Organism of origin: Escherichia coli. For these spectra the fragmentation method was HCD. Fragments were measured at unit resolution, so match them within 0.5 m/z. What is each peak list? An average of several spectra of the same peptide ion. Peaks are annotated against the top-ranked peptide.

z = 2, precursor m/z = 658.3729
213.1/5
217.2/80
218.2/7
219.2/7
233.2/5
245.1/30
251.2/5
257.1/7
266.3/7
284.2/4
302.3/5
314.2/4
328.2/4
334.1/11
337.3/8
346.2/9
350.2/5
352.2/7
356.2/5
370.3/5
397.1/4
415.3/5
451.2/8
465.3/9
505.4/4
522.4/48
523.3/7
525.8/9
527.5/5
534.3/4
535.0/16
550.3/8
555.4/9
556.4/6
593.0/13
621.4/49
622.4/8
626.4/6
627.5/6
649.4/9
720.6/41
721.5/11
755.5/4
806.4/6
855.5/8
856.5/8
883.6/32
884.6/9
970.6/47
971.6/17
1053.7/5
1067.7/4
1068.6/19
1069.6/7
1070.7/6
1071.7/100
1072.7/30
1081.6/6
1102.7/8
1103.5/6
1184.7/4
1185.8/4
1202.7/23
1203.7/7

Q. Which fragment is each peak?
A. 266.3 [y2 +L[Label:13C(6)]K] | 337.3 [y3 +A] | 465.3 [y4 +Q] | 522.4 [y5 +G] | 621.4 [y6 +V] | 720.6 [y7 +V] | 883.6 [y8 +Y] | 970.6 [y9 +S] | 1071.7 [y10 +T] | 1202.7 [y11 +M] | 245.1 [b2 +IM] | 346.2 [b3 +T] | 505.4 [y5-NH3] | 1053.7 [y10-H2O] | 1184.7 [y11-H2O] | 593.0 [y11-H2O++] | 328.2 [b3-H2O] | 415.3 [b4-H2O] | 217.2 [a2] | 649.4 [precursor-H2O++] | 523.3 [y5 M+1] | 622.4 [y6 M+1] | 721.5 [y7 M+1] | 884.6 [y8 M+1] | 971.6 [y9 M+1] | 1072.7 [y10 M+1] | 1203.7 [y11 M+1]

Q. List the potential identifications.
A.
* IMTSYVVGQAL[Label:13C(6)]K (0.99)